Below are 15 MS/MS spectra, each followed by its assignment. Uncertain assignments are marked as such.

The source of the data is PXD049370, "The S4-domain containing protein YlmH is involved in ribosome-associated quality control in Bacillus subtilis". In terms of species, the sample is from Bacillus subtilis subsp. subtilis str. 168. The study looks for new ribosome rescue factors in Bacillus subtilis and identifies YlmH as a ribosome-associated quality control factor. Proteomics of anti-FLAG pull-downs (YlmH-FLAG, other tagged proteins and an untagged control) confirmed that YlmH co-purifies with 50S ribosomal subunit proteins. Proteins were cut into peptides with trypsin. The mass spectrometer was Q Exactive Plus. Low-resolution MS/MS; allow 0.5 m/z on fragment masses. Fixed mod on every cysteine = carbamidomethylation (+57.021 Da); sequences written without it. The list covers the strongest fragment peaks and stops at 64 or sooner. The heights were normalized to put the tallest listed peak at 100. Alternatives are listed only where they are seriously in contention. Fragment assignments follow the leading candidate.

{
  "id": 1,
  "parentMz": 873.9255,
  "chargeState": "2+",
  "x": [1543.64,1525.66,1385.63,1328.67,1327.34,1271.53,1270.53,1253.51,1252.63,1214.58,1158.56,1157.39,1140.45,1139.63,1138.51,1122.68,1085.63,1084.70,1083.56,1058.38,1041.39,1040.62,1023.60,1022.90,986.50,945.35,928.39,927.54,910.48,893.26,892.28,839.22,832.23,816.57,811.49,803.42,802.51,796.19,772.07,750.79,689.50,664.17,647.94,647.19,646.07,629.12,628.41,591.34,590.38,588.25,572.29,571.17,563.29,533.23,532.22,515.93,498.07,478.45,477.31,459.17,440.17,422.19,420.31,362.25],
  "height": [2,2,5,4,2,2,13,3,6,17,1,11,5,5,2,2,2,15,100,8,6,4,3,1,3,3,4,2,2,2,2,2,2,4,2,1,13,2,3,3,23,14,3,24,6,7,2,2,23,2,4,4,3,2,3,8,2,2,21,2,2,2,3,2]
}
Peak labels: 459.17 (y5-H2O), 477.31 (y5), 478.45 (y5 isotope), 515.93 (b5-NH3), 572.29 (y6-H2O), 590.38 (y6), 591.34 (y6 isotope), 646.07 (b6-H2O), 647.19 (b6-NH3), 664.17 (b6), 689.50 (y7), 750.79 (y15++), 802.51 (y8), 803.42 (y8 isotope), 816.57 (y16++), 928.39 (b9-NH3), 945.35 (b9), 986.50 (y10), 1041.39 (b10-NH3), 1058.38 (b10), 1083.56 (y11), 1084.70 (y11 isotope), 1140.45 (b11-NH3), 1157.39 (b11), 1158.56 (b11 isotope), 1214.58 (y12), 1252.63 (b12-H2O), 1270.53 (b12), 1271.53 (b12 isotope), 1328.67 (y13), 1385.63 (y14), 1525.66 (b15-H2O), 1543.64 (b15)
Candidate sequences:
  N(deam)MDGNMPLALVIGSEGK, probability 0.98
Modifications: deamidation on N1
Protein: Putative TrmH family tRNA/rRNA methyltransferase YacO (yacO, Q06753)
Organism: Bacillus subtilis
Order taken from the database: L8-A9, G13-E15, G16-K17

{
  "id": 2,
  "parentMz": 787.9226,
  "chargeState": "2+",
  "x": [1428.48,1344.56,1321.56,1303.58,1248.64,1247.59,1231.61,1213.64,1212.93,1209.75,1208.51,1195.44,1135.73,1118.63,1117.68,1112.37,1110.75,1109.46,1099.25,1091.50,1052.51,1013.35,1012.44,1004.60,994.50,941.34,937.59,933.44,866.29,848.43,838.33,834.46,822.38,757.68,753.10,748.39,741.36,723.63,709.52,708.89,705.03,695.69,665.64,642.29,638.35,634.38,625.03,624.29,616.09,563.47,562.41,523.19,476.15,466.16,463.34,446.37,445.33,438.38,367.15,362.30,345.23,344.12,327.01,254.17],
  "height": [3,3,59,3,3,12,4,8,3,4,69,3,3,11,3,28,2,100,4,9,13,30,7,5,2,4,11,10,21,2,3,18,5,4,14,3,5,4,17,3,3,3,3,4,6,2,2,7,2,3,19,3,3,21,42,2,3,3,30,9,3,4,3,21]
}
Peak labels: 254.17 (b2), 344.12 (y3-H2O), 362.30 (y3), 367.15 (b3), 438.38 (a4), 445.33 (y4-H2O), 463.34 (y4), 466.16 (b4), 523.19 (b5), 562.41 (y5), 563.47 (y5 isotope), 638.35 (b6), 709.52 (y6), 753.10 (b7), 822.38 (y7), 848.43 (b8-H2O), 866.29 (b8), 937.59 (y8), 1013.35 (b9), 1052.51 (y9), 1091.50 (y10-H2O), 1109.46 (y10), 1112.37 (b10), 1195.44 (b11-H2O), 1208.51 (y11), 1213.64 (b11), 1303.58 (y12-H2O), 1321.56 (y12)
Candidate sequences:
  (+26)-VQLVGDDLFVTNTK, probability 0.85
Modifications: an acetaldehyde adduct on the N-terminus
Protein: Enolase (eno, P37869)
Organism: Bacillus subtilis
Order taken from the database: V1-Q2, N12-K14

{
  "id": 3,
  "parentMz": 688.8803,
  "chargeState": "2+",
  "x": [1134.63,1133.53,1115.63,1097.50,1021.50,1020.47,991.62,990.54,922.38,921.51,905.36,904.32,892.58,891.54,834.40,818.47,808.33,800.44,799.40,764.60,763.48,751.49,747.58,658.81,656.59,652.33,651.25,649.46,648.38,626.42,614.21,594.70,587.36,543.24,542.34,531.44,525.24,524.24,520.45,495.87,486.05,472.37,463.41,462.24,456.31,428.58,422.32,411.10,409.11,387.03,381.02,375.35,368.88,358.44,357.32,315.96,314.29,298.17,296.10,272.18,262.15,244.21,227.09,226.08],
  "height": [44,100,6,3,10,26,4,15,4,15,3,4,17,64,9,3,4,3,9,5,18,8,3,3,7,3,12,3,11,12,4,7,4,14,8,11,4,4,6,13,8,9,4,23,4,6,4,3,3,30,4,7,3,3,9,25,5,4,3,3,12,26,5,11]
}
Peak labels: 226.08 (y2-H2O), 244.21 (y2), 298.17 (b3-H2O), 315.96 (b3), 357.32 (y3), 358.44 (y3 isotope), 387.03 (b4), 456.31 (y4), 486.05 (b5), 495.87 (y10++), 525.24 (b6-H2O), 531.44 (y11++), 543.24 (b6), 614.21 (b7), 626.42 (y6), 751.49 (b8), 763.48 (y7), 764.60 (y7 isotope), 808.33 (b9), 834.40 (y8), 891.54 (y9), 892.58 (y9 isotope), 921.51 (b10), 922.38 (b10 isotope), 990.54 (y10), 991.62 (y10 isotope), 1020.47 (b11), 1021.50 (b11 isotope), 1115.63 (b12-H2O), 1133.53 (b12), 1134.63 (b12 isotope)
Candidate sequences:
  (fo)-TADAVGAHGIVIPK, probability 0.90
Modifications: formylation on the N-terminus
Protein: Putative TrmH family tRNA/rRNA methyltransferase YacO (yacO, Q06753)
Organism: Bacillus subtilis
Order taken from the database: T1-D3, P13-K14

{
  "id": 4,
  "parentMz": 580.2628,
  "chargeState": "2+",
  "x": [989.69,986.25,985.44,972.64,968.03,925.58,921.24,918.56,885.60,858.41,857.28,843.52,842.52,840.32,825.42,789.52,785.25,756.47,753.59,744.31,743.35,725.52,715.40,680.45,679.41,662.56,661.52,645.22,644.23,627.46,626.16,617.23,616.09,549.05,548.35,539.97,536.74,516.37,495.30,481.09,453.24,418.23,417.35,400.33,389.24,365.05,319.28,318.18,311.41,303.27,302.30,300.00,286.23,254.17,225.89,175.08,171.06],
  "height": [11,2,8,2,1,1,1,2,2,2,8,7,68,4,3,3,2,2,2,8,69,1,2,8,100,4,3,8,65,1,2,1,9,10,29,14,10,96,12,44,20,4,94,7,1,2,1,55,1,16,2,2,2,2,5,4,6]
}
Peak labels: 171.06 (b2), 175.08 (y1), 303.27 (y2), 318.18 (b3), 400.33 (y3-NH3), 417.35 (y3), 418.23 (y3 isotope), 453.24 (a4), 481.09 (b4), 495.30 (y7++), 516.37 (y4), 644.23 (b5), 645.22 (b5 isotope), 679.41 (y5), 680.45 (y5 isotope), 715.40 (a6), 743.35 (b6), 744.31 (b6 isotope), 825.42 (y6-NH3), 840.32 (b7-NH3), 842.52 (y6), 843.52 (y6 isotope), 857.28 (b7), 858.41 (b7 isotope), 985.44 (b8), 986.25 (b8 isotope), 989.69 (y7)
Candidate sequences:
  (+26)-SGM(ox)YYVNQR, probability 0.90
Modifications: an acetaldehyde adduct on the N-terminus and oxidation on M3
Protein: Small ribosomal subunit protein uS2 (rpsB, P21464)
Organism: Bacillus subtilis
Order taken from the database: S1-G2

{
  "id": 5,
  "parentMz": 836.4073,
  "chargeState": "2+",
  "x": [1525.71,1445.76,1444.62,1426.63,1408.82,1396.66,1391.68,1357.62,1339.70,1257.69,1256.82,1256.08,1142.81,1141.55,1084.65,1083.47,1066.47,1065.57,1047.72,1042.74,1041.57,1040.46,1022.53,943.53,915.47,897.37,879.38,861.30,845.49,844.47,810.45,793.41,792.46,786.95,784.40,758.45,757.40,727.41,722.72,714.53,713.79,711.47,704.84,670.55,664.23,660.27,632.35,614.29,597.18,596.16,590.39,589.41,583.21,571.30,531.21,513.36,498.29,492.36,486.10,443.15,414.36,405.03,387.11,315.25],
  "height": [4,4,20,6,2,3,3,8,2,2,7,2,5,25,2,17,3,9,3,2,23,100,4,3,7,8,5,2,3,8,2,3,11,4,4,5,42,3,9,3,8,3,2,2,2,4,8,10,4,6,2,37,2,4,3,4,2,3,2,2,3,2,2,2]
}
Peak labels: 315.25 (b3), 387.11 (y3-H2O), 492.36 (y4), 513.36 (b5-H2O), 531.21 (b5), 589.41 (y5), 590.39 (y5 isotope), 614.29 (b6-H2O), 632.35 (b6), 660.27 (y6), 711.47 (b7-H2O), 722.72 (y14++), 757.40 (y7), 758.45 (y7 isotope), 786.95 (y15++), 810.45 (b8-H2O), 844.47 (y8), 845.49 (y8 isotope), 897.37 (b9-H2O), 915.47 (b9), 943.53 (y9), 1022.53 (y10-H2O), 1040.46 (y10), 1041.57 (y10 isotope), 1065.57 (b11-H2O), 1083.47 (b11), 1084.65 (b11 isotope), 1141.55 (y11), 1339.70 (y13-H2O), 1357.62 (y13), 1396.66 (b14), 1426.63 (y14-H2O), 1444.62 (y14), 1445.76 (y14 isotope), 1525.71 (b15)
Candidate sequences:
  VQSTN(deam)TPVSPAPSEEK, probability 0.98
Modifications: deamidation on N5
Protein: Ribonuclease R (rnr, O32231)
Organism: Bacillus subtilis
Order taken from the database: T4-N5, S13-E14

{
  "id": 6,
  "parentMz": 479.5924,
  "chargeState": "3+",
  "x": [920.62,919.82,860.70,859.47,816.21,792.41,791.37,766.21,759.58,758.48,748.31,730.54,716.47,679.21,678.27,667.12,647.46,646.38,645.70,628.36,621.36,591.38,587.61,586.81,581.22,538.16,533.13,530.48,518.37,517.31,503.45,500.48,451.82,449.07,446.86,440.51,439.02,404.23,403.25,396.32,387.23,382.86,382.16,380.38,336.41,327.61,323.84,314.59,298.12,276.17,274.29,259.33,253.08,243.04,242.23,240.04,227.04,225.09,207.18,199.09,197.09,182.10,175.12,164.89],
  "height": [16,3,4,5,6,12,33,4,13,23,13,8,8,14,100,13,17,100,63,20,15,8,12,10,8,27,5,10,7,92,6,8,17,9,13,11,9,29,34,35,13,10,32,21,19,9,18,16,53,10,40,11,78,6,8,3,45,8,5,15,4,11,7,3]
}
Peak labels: 225.09 (b2-NH3), 242.23 (b2), 259.33 (y4++), 276.17 (y2), 323.84 (y5++), 380.38 (y6++), 387.23 (y3-NH3 or b7-H2O++), 396.32 (b7++), 404.23 (y3), 451.82 (b8-H2O++), 517.31 (y4), 518.37 (y4 isotope), 581.22 (b10++), 621.36 (b5), 628.36 (y5-H2O), 645.70 (b11++), 646.38 (y5), 647.46 (y5 isotope), 678.27 (b6), 679.21 (b6 isotope), 791.37 (b7), 792.41 (b7 isotope), 920.62 (b8)
Candidate sequences:
  KLSEYGLQ(deam)LQEK, probability 0.98
Modifications: deamidation on Q8
Protein: Small ribosomal subunit protein uS4 (rpsD, P21466)
Organism: Bacillus subtilis
Order taken from the database: K1-L2, S3-Y5

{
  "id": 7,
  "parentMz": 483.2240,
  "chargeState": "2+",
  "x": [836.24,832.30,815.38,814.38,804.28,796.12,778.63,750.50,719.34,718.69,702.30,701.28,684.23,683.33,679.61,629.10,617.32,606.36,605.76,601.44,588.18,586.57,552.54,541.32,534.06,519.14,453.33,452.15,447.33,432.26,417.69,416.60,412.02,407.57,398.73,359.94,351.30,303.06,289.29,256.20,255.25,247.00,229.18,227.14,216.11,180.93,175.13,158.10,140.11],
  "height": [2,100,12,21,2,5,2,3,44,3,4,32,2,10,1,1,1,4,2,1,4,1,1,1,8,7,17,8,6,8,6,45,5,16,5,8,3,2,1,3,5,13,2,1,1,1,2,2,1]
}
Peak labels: 247.00 (y2), 359.94 (y3), 432.26 (b4), 447.33 (y4), 519.14 (b5), 534.06 (y5), 588.18 (b6-H2O), 606.36 (b6), 701.28 (b7-H2O), 719.34 (b7), 804.28 (a8), 814.38 (b8-H2O), 832.30 (b8)
Candidate sequences:
  NTSESSLLD, probability 0.99
Modifications: none
Protein: Uncharacterized protein YabN (yabN, P37556)
Organism: Bacillus subtilis
Order taken from the database: N1-E4

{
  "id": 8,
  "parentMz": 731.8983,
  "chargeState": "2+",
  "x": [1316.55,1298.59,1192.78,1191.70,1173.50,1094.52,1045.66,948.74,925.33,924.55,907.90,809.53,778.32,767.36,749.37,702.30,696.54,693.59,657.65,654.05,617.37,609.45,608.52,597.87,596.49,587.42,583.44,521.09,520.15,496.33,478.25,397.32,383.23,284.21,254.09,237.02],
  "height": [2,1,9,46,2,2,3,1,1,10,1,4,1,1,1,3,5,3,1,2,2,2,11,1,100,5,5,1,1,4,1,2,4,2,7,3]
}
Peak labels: 254.09 (b2-H2O), 284.21 (y2), 397.32 (y3), 496.33 (y4), 583.44 (y5), 587.42 (y11-H2O++), 596.49 (y11++), 696.54 (y6), 749.37 (b7-H2O), 767.36 (b7), 809.53 (y7), 924.55 (y8), 1191.70 (y11), 1192.78 (y11 isotope), 1316.55 (b12)
Candidate sequences:
  (ac)-NDPGIDILSVIHK, probability 0.85
Modifications: acetylation on the N-terminus
Protein: Ribonuclease R (rnr, O32231)
Organism: Bacillus subtilis
Order taken from the database: N1-D2, P3-I5

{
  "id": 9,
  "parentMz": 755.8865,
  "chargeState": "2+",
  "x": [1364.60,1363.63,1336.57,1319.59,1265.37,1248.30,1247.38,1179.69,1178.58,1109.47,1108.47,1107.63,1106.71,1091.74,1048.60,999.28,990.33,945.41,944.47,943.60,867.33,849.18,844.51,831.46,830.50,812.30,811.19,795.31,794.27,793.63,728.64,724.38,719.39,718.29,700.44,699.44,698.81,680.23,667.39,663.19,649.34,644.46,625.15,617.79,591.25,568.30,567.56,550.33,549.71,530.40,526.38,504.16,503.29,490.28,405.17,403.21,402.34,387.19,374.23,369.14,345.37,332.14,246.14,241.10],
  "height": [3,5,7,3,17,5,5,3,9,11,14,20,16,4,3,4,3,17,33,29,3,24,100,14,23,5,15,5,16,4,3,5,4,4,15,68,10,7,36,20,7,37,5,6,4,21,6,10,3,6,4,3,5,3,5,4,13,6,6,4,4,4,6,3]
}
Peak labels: 246.14 (y2), 345.37 (y3), 387.19 (b3-H2O), 402.34 (y4), 403.21 (y4 isotope), 405.17 (b3), 530.40 (y5), 550.33 (b4-H2O), 568.30 (b4), 644.46 (y6), 649.34 (b5-H2O), 667.39 (b5), 844.51 (y8), 943.60 (y9), 1106.71 (y10), 1319.59 (b12-NH3), 1336.57 (b12)
Candidate sequences:
  (ac)-FSQYVSINQGVAR, probability 0.80

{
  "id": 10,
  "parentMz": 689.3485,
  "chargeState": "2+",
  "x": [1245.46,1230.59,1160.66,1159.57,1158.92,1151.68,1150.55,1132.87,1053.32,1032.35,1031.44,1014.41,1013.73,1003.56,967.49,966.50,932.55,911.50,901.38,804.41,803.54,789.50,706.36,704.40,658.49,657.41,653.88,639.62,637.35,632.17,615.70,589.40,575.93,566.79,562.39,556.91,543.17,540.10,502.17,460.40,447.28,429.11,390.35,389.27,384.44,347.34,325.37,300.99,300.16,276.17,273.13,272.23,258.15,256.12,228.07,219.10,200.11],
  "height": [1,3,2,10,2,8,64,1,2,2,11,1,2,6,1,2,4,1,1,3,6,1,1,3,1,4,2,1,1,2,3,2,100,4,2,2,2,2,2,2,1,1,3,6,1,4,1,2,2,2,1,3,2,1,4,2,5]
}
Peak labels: 200.11 (a2), 219.10 (y2), 228.07 (b2), 347.34 (y3), 566.79 (y10-H2O++), 575.93 (y10++), 589.40 (y5), 657.41 (b6-NH3), 658.49 (b6-NH3 isotope), 704.40 (y6), 803.54 (y7), 804.41 (y7 isotope), 1003.56 (a9), 1031.44 (b9), 1032.35 (b9 isotope), 1150.55 (y10), 1151.68 (y10 isotope), 1159.57 (b10), 1160.66 (b10 isotope), 1230.59 (b11)
Candidate sequences:
  NLPSYVDELKAE, probability 0.99
Modifications: none
Protein: 23S rRNA (guanosine(2553)-2'-O)-methyltransferase RlmP (rlmP, P94538)
Organism: Bacillus subtilis
Order taken from the database: N1-L2, P3-Y5, E8-L9

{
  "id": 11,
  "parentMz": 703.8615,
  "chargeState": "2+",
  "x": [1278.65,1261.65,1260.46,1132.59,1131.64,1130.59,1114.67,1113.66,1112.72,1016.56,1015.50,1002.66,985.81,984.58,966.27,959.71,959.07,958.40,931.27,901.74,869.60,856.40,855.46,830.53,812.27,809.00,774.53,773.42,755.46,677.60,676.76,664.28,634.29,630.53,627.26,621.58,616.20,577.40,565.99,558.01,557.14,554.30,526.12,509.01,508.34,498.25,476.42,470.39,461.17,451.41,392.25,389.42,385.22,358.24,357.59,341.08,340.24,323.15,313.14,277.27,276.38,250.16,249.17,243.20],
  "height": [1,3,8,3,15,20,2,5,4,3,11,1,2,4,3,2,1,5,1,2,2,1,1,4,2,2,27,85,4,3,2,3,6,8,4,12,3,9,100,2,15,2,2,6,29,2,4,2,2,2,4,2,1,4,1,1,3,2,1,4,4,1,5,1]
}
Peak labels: 249.17 (a2), 276.38 (y2), 277.27 (b2), 392.25 (b3), 476.42 (y4), 508.34 (y10++), 565.99 (y11++), 577.40 (y5), 616.20 (b6-H2O), 621.58 (y12-H2O++), 630.53 (y12++), 634.29 (b6), 755.46 (y7-H2O), 773.42 (y7), 774.53 (y7 isotope), 830.53 (b8), 901.74 (y8), 958.40 (y9), 1015.50 (y10), 1016.56 (y10 isotope), 1112.72 (y11-H2O), 1130.59 (y11), 1260.46 (b12), 1261.65 (b12 isotope)
Candidate sequences:
  FEN(deam)GGKPVTSLEK, probability 0.99
Modifications: deamidation on N3
Protein: DNA topoisomerase 4 subunit B (parE, Q59192)
Organism: Bacillus subtilis
Order taken from the database: P7-V8, S10-L11

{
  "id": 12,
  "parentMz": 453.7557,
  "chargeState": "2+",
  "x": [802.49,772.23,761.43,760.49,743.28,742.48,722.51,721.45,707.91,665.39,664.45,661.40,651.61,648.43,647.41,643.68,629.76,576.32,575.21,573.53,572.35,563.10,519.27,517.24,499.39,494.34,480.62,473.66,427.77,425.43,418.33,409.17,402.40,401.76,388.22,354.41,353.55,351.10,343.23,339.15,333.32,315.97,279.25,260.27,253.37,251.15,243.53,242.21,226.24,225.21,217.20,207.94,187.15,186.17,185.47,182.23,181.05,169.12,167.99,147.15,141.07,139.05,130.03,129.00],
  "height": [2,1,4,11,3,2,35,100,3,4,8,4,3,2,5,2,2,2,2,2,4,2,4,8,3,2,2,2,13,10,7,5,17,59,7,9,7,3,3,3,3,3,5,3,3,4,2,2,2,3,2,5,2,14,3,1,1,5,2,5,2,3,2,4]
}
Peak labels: 147.15 (y1), 169.12 (b2-NH3), 186.17 (b2), 225.21 (b3-H2O), 260.27 (y2), 388.22 (y4), 425.43 (y8++), 517.24 (y5), 519.27 (b5), 576.32 (b6), 664.45 (y6), 665.39 (y6 isotope), 721.45 (y7), 722.51 (y7 isotope), 760.49 (b8), 761.43 (b8 isotope)
Candidate sequences:
  GKGFQ(deam)GAIK, probability 0.99
Modifications: deamidation on Q5
Protein: Large ribosomal subunit protein uL3 (rplC, P42920)
Organism: Bacillus subtilis
Order taken from the database: none

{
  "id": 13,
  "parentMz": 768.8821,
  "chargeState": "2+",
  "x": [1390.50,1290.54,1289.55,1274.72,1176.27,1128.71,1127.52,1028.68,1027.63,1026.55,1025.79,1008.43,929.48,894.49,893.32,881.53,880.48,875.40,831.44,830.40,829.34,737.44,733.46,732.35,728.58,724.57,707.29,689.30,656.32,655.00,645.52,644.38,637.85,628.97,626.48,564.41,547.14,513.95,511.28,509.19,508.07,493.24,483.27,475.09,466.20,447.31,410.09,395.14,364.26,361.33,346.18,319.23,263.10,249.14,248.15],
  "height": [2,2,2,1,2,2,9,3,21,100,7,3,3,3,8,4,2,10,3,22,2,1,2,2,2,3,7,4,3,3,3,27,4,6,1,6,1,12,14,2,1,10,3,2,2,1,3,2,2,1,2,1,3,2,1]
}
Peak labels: 248.15 (y2), 263.10 (b2), 410.09 (b3), 483.27 (a4), 493.24 (b4-H2O), 511.28 (b4), 513.95 (y10++), 564.41 (y11++), 628.97 (y12-H2O++), 637.85 (y12++), 644.38 (y6), 645.52 (y6 isotope), 689.30 (b6-H2O), 707.29 (b6), 830.40 (y8), 831.44 (y8 isotope), 875.40 (b8-H2O), 893.32 (b8), 894.49 (b8 isotope), 929.48 (y9), 1008.43 (y10-H2O), 1026.55 (y10), 1027.63 (y10 isotope), 1127.52 (y11), 1128.71 (y11 isotope), 1289.55 (b12), 1290.54 (b12 isotope)
Candidate sequences:
  FDFTPVGEPAN(deam)LTK, probability 0.90
Modifications: deamidation on N11
Protein: Ribonuclease J1 (rnjA, Q45493)
Organism: Bacillus subtilis
Order taken from the database: F1-D2, G7-E8, P9-L12, T13-K14

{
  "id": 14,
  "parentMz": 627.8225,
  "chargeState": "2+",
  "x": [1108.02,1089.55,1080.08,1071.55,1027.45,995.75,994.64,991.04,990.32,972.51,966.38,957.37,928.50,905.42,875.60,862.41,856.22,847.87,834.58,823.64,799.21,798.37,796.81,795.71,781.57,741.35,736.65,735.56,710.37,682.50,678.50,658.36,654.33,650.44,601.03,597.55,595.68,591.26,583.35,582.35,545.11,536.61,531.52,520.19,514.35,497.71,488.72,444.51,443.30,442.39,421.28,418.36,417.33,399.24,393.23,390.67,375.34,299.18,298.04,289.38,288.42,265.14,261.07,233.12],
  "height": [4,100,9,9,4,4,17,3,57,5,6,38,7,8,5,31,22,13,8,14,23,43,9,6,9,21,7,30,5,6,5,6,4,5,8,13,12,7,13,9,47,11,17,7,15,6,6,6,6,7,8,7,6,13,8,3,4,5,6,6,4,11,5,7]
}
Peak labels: 265.14 (y2), 393.23 (y3), 399.24 (b4), 514.35 (b5), 583.35 (b6-H2O), 654.33 (y6), 658.36 (b7), 741.35 (y7), 856.22 (y8), 862.41 (b9), 957.37 (y9), 972.51 (b10-H2O), 990.32 (b10), 1071.55 (b11-H2O), 1089.55 (b11)
Candidate sequences:
  AILTDSGGFQVF, probability 0.99
Modifications: none
Protein: Queuine tRNA-ribosyltransferase (tgt, O32053)
Organism: Bacillus subtilis
Order taken from the database: A1-L3, G8-F9

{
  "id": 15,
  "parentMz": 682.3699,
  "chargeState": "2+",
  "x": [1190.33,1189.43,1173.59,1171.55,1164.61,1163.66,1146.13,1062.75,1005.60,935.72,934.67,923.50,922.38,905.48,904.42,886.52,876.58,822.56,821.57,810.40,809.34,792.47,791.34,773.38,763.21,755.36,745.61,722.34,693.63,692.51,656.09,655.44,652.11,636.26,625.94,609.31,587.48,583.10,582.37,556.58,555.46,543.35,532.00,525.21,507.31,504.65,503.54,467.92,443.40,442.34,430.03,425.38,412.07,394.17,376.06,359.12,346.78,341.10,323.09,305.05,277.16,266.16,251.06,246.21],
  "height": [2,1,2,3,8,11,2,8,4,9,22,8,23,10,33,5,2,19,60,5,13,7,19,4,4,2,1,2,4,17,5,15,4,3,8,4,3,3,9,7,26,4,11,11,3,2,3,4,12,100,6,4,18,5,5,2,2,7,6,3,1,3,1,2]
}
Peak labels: 246.21 (y2), 359.12 (b4), 425.38 (y4-NH3), 442.34 (y4), 443.40 (y4 isotope), 467.92 (y8++), 503.54 (y9++), 532.00 (y10++), 543.35 (b6), 555.46 (y5), 556.58 (y5 isotope), 582.37 (y11++), 625.94 (y12++), 692.51 (y6), 693.63 (y6 isotope), 809.34 (b8), 810.40 (b8 isotope), 821.57 (y7), 822.56 (y7 isotope), 904.42 (b9-H2O), 905.48 (b9-H2O isotope), 934.67 (y8), 935.72 (y8 isotope), 1005.60 (y9), 1062.75 (y10), 1163.66 (y11), 1164.61 (y11 isotope)
Candidate sequences:
  (ac)-ASTGAIEHIPVAR, probability 0.85
Modifications: acetylation on the N-terminus
Protein: Putative TrmH family tRNA/rRNA methyltransferase YacO (yacO, Q06753)
Organism: Bacillus subtilis
Order taken from the database: P10-V11, A12-R13